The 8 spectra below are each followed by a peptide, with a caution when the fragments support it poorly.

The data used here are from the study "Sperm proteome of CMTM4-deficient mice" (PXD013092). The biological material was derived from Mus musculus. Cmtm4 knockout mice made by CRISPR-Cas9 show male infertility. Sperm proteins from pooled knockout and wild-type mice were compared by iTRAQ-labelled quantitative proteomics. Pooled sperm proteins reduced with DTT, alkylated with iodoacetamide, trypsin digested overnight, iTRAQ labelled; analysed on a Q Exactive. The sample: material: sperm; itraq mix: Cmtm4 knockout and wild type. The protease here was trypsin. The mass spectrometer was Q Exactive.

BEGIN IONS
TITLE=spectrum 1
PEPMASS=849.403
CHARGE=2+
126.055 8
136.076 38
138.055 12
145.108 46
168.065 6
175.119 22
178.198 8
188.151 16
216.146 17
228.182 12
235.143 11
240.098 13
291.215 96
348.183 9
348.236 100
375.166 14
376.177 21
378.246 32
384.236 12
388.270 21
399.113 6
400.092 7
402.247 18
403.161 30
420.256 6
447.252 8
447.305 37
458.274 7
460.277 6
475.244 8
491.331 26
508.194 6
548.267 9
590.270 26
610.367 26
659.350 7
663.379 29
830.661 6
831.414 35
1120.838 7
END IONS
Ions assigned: y1 291.22, y2 378.25, y3 491.33, y5 663.38, b1 216.15, b2 376.18, b3 475.24, b4 590.27, a1 188.15, a2 348.18, a3 447.25, whole tag 145.11
Peptide: [+144.1021]-AC[+57.0215]VDSNEN[+0.9840]GDLSK[+144.1021], 0.50 or [+144.1021]-AC[+57.0215]VDSNENGDLSK[+144.1021] at M+1, 0.35

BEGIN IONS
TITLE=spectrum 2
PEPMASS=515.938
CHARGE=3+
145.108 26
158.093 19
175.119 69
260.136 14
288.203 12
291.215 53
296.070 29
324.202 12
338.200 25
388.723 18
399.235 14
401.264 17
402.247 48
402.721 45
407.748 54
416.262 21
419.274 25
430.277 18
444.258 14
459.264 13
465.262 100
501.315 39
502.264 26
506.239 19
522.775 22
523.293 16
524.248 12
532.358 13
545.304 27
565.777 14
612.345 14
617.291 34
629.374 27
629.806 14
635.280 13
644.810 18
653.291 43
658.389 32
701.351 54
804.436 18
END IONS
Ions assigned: y1 175.12, y2 288.20, y3 416.26, y4 545.30, y5 658.39, y6^2 407.75, y7^2 465.26, y8^2 522.78, y10^2 644.81, b3 502.26, b4 617.29, b8^2 565.78, b9^2 629.81, y1-NH3 158.09, y3-NH3 399.24, whole tag 145.11
Peptide: [+144.1021]-LEDDDRLEQIR, 0.99

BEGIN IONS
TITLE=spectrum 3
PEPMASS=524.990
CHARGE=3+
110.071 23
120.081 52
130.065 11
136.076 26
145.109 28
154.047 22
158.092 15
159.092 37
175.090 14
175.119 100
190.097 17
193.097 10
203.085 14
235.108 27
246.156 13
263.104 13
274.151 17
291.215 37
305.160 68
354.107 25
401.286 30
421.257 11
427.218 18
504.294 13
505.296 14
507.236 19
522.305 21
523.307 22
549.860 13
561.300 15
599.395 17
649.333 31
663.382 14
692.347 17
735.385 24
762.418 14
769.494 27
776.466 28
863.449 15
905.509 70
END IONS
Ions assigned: y1 175.12, y7 769.49, y9^2 549.86, y10^2 599.40, b2 263.10, y1-NH3 158.09, a2 235.11, imm. F 120.08, whole tag 145.11
Peptide: DFIVGK[+144.1021]PLTILGR, 0.65

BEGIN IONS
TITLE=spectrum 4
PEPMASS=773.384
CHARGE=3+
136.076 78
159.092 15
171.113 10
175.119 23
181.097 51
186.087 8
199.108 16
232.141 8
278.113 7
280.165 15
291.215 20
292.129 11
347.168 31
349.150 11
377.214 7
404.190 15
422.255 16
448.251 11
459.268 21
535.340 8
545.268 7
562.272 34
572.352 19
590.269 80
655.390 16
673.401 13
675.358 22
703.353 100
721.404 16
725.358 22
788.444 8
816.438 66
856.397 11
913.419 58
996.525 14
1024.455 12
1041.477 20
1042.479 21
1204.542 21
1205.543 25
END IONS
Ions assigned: y1 175.12, y3 377.21, y4 448.25, y6 725.36, y7 856.40, y8 913.42, y9 1041.48, y10 1204.54, b1 232.14, b2 347.17, b3 404.19, b4 590.27, b5 703.35, b6 816.44, y5-NH3 545.27, y9-NH3 1024.46, b8-H2O 996.53, a4 562.27, a5 675.36, a6 788.44, int(PT-CO) 171.11, int(PT-H2O) 181.10, int(QG) 186.09, int(PT) 199.11, int(YN) 278.11, int(YQ) 292.13, int(YQG) 349.15, imm. Y 136.08, imm. W 159.09, y9+i 1042.48, y10+i 1205.54
Peptide: [+144.1021]-SN[+0.9840]GWILPTVYQGMYNATTR at M+1, 0.90

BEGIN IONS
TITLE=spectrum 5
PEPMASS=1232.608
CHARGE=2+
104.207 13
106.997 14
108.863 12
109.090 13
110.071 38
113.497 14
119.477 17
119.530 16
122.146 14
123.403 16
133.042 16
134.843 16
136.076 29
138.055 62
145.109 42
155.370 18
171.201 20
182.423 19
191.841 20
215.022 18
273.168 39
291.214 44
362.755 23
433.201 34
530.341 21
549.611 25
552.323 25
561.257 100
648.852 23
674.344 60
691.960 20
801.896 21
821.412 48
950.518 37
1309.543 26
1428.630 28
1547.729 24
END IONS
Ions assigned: y1 291.21, y3 552.32, y7 950.52, b1 273.17, b2 433.20, b3 561.26, b4 674.34, b5 821.41, imm. C(cam) 133.04, whole tag 145.11
Peptide: [+144.1021]-QC[+57.0215]QIFLFTGC[+57.0215]N[+0.9840]GNLNNFK[+144.1021], 0.80 or [+144.1021]-QC[+57.0215]QIFLFTGC[+57.0215]NGNLNNFK[+144.1021] at M+1, 0.10

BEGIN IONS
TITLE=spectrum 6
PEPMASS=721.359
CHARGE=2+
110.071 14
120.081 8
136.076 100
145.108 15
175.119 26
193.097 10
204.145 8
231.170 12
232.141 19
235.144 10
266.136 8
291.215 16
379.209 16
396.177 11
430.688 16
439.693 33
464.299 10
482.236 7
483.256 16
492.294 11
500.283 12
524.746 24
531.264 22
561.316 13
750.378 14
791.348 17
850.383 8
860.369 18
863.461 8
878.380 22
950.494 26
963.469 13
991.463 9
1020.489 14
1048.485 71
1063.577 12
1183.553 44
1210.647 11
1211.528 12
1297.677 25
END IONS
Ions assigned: y2 231.17, b3 531.26, b5 791.35, b5^2 396.18, b6 878.38, b6^2 439.69, b7 991.46, b8 1048.49, b8^2 524.75, b6-H2O 860.37, b6-H2O^2 430.69, a6 850.38, a7 963.47, a8 1020.49, imm. Y 136.08, whole tag 145.11
Peptide: [+144.1021]-RDDMESLGYVL, 0.99

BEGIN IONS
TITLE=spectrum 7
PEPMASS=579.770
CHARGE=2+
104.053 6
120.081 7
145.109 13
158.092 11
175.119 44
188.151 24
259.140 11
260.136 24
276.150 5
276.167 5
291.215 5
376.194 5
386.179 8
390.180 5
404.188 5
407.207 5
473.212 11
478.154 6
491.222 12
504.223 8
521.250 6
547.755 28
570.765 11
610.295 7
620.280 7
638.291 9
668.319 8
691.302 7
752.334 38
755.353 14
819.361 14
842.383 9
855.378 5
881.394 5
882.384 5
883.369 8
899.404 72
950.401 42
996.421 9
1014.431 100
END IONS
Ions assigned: y1 175.12, y2 276.17, y3 407.21, y4 521.25, y5 668.32, y6 755.35, y7 842.38, y8 899.40, b1 260.14, b3 404.19, b4 491.22, b5 638.29, b6 752.33, b7 883.37, y1-NH3 158.09, y2-NH3 259.14, y3-NH3 390.18, y4-NH3 504.22, y8-H2O 881.39, y8-NH3 882.38, b3-H2O 386.18, b4-H2O 473.21, b5-H2O 620.28, a3 376.19, a5 610.30, a7 855.38, precursor-H2O^2 570.77, imm. M 104.05, imm. F 120.08, whole tag 145.11
Peptide: [+144.1021]-DGSSFNMTR, 0.99

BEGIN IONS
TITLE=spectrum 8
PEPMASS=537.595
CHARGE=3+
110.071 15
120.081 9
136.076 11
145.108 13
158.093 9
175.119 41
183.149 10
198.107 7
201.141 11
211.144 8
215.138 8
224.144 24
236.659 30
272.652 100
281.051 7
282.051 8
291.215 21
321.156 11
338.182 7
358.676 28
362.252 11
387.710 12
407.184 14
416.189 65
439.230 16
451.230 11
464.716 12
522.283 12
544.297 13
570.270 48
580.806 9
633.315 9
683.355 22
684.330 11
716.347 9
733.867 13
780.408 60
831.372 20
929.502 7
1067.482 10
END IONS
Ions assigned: y1 175.12, y2 338.18, y3 439.23, y4 570.27, y5 683.36, y6 780.41, y9 1067.48, b2^2 215.14, b3 544.30, b3^2 272.65, b5 716.35, b5^2 358.68, b6 831.37, b6^2 416.19, b7^2 464.72, y1-NH3 158.09, y2-NH3 321.16, b6-H2O^2 407.18, int(PL-CO) 183.15, int(PL) 211.14, imm. Y 136.08, whole tag 145.11
Peptide: [+144.1021]-RQN[+0.9840]GDDPLMTYR, 0.99